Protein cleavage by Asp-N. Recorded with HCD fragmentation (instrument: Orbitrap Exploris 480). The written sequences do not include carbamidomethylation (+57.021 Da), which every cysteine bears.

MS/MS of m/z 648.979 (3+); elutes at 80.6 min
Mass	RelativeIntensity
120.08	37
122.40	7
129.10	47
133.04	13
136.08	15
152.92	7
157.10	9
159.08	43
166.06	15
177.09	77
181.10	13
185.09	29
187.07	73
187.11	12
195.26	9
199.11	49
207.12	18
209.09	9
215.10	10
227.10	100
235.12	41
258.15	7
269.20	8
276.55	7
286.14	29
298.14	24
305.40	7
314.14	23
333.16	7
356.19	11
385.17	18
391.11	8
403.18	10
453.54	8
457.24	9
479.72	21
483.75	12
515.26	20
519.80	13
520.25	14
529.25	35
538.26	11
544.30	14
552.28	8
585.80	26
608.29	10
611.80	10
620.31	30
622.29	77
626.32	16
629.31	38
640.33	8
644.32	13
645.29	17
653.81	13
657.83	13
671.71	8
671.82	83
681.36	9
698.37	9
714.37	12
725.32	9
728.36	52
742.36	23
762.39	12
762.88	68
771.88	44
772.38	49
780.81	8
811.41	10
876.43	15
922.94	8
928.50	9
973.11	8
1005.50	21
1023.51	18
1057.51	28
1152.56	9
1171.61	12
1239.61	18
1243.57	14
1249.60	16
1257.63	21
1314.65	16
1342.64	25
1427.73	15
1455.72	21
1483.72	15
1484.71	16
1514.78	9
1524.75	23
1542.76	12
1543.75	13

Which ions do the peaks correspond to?
177.09: y2 +AS
403.18: y4 +PE
187.07: b2 +DA
286.14: b3 +V
520.25: b5 +PH
1243.57: b10
622.29: b10++
1342.64: b11 +V
671.82: b11++
1455.72: b12 +L
728.36: b12++
1542.76: b13 +S
771.88: b13++
385.17: y4-H2O
1524.75: b13-H2O
762.88: b13-H2O++
159.08: a2
258.15: a3
1314.65: a11
1427.73: a12
298.14: internal-PEA
314.14: internal-SPE
120.08: imm(F)
133.04: imm(C(cam))
136.08: imm(Y)
772.38: b13++ M+1

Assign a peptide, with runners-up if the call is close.
DAVPHPRFYCVLSPEAS
Confidence: 99%
Next best: nothing close

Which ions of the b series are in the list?
b2, b3, b5, b10, b11, b12 and b13.

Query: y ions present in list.
y2 and y4.

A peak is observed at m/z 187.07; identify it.
The peak at m/z 187.07 is b2: the first 2 residues (DA), charge 1+.